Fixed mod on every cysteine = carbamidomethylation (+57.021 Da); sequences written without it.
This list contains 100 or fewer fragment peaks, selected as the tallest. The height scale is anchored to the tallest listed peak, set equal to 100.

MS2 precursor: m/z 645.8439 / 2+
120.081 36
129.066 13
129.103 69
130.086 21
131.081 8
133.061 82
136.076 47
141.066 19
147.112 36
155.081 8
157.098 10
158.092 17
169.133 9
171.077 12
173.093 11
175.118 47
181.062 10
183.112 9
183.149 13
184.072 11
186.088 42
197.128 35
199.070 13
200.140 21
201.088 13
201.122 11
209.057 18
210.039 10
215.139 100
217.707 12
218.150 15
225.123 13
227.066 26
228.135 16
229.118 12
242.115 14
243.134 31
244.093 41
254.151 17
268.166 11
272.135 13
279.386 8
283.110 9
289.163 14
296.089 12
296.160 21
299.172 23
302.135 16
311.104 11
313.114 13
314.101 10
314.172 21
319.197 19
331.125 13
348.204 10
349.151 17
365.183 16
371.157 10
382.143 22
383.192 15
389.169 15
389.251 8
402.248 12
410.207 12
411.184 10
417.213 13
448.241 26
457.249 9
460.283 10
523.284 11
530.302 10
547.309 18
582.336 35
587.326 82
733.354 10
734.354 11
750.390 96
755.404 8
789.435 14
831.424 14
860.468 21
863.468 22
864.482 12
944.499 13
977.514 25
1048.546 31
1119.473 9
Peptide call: ELANLYGQINR - 0.99
Formula: C56H91N17O18
Error: +0.3 ppm
Matched intensity: 38%
Cleavages seen: 9 of 10
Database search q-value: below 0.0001
Source protein: SsrA-binding protein (smpB, B4F065)
Location: 96-106
Protein's organism: Proteus mirabilis
Measured neutral mass: 1289.673 Da
Residues whose order the peaks leave open: E1-L2
Peak assignments: a2 215.139, y6 750.390, y5 587.326, y1 175.118, Y immonium 136.076, y9 1048.546, b2 243.134, y8 977.514, int(LAN) 299.172, y7 863.468, b3-H2O 296.160, b3 314.172, int(YGQ) 349.151, y1-NH3 158.092, y2 289.163, y2-NH3 272.135, b2-H2O 225.123, b4-H2O 410.207, y3 402.248, b5-H2O 523.284, b4-NH3 411.184, y6-NH3 733.354, y4 530.302

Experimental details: Organisms in this study: Candida albicans and Proteus mirabilis HI4320. The sample: strain: HI4320; medium: KBM cell culture medium; treatment: none (unconditioned medium); time: 5 h. Enzyme: trypsin. The experiment used Q Exactive HF as its mass spectrometer.